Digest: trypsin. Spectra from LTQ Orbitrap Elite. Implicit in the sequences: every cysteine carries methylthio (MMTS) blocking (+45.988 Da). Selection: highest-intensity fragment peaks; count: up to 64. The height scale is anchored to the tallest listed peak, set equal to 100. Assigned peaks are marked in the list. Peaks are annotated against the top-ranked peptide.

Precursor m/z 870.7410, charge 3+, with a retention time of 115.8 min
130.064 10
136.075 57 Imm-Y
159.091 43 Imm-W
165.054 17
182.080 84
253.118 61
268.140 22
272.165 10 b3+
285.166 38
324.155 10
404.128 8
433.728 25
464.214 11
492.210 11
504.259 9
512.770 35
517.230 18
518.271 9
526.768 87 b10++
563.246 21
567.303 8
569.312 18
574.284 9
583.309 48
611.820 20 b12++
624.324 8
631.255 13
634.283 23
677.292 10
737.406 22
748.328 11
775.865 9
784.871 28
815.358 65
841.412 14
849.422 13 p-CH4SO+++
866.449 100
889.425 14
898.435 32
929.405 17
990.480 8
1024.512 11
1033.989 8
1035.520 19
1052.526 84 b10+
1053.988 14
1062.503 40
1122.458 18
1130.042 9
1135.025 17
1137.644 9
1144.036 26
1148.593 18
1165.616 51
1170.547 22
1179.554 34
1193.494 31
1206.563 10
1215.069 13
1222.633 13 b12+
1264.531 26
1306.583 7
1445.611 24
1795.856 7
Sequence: TVATLWDGHAAVWHGYEVHGM(+15.99)EK, tentative, 55% or anything else, tentative, 45%
Neutral mass: 2609.201 Da